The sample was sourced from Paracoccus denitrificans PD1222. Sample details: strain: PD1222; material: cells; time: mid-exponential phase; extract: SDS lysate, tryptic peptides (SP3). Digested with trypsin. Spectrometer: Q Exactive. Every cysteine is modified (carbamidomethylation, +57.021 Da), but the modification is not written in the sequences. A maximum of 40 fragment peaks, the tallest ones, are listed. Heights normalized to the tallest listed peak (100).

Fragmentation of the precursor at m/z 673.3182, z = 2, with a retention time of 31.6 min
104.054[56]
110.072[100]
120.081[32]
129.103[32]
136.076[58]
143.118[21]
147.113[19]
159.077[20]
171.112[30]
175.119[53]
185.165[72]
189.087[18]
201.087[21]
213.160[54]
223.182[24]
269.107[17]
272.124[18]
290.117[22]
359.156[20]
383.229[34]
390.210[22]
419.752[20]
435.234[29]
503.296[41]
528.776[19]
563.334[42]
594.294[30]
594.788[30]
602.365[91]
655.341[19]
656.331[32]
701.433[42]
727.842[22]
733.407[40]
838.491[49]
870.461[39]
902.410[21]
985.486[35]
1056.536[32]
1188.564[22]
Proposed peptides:
  SAMADHMVIASGR (confidence 0.99)
Modifications: none
Elemental formula: C54H92N18O18S2
Bond coverage: 9 of 12
Neutral mass: 1344.622 Da
Peak labels: [(175.12, "y1"), (390.21, "y4"), (503.30, "y5"), (602.37, "y6"), (733.41, "y7"), (870.46, "y8"), (985.49, "y9"), (1056.54, "y10"), (528.78, "y10^2"), (594.29, "y11^2"), (159.08, "b2"), (290.12, "b3"), (185.17, "VI-28 internal"), (213.16, "VI internal"), (269.11, "HM internal"), (104.05, "M immonium"), (110.07, "H immonium")]